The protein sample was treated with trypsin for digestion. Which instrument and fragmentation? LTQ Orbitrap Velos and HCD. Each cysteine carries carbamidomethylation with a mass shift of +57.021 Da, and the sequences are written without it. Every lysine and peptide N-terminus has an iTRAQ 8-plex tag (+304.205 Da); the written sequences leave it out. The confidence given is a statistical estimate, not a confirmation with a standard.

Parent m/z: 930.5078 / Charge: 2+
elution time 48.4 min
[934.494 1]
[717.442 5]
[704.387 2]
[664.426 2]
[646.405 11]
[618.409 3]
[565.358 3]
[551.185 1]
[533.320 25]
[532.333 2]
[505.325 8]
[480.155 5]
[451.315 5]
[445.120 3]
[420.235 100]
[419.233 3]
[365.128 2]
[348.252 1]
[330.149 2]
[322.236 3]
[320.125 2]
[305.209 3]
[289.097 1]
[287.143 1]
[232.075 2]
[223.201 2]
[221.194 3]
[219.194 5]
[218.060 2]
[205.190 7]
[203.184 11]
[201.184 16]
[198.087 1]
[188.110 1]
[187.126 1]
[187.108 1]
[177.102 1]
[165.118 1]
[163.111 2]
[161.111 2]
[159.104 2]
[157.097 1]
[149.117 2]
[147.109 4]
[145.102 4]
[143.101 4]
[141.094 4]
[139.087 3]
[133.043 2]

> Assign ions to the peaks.
451.315 (y1 +K), 565.358 (y2 +N), 664.426 (y3 +V), 420.235 (b1 +D), 533.320 (b2 +I), 646.405 (b3 +I), 717.442 (b4 +A), 934.494 (b6 +CG), 505.325 (a2), 618.409 (a3), 218.060 (int. CG), 232.075 (int. AC), 289.097 (int. ACG), 320.125 (int. GFD), 365.128 (int. CGF), 480.155 (int. CGFD), 133.043 (imm. C(cam)), 305.209 (tag ion)

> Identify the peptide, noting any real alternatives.
* DIIACGFDVNK (confidence 99%)